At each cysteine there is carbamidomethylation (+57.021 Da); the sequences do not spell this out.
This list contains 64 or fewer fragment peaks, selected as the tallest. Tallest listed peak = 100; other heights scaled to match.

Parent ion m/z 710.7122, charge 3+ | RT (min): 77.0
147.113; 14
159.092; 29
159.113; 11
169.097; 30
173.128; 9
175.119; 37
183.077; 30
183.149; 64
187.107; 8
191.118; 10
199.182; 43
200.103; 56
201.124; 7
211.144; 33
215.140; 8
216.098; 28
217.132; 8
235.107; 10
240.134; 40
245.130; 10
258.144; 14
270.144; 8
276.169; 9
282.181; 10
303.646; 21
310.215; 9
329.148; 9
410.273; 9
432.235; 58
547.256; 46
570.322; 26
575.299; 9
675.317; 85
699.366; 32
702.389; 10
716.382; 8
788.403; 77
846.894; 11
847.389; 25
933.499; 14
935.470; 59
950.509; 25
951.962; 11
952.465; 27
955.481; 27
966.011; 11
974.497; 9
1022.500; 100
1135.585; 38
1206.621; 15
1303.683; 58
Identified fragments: 175.119: y(1) +R, 432.235: y(3) +AW, 547.256: y(4) +D, 675.317: y(5) +Q, 788.403: y(6) +L, 935.470: y(7) +F, 1022.500: y(8) +S, 1135.585: y(9) +L, 1206.621: y(10) +A, 1303.683: y(11) +P, 716.382: y(12)^2 +K, 966.011: y(16)^2, 200.103: b(2) +AQ, 329.148: b(3) +E, 570.322: b(5) +KI, 699.366: b(6) +E, 183.077: b(2)-NH3, 169.097: int PA, 173.128: int LS-CO, 201.124: int LS, 235.107: int SF, 240.134: int EK-H2O, 258.144: int EK, 282.181: int PAL, 410.273: int KPAL, 159.092: Imm-W
Best candidate: AQEKIEKPALSFLQDAWR (strong)
Modified residues: none
Elemental formula: C97H152N26O28
Calculated mass: 2129.1269 Da
Taxon: Streptococcus mutans
Residues the ladder does not order: A1-Q2, K4-I5, A16-W17

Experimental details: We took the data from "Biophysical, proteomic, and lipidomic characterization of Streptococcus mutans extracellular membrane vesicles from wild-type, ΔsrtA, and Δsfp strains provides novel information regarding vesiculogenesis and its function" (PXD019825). This one is from Streptococcus mutans serotype C. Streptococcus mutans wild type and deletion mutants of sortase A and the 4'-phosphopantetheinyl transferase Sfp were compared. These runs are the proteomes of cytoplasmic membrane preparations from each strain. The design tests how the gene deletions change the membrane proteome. Experimental condition: material: cytoplasmic membrane; medium: Terleckyj defined medium; genotype: srtA deletion. The proteins were cleaved with trypsin. What were the spectra measured on? Q Exactive HF.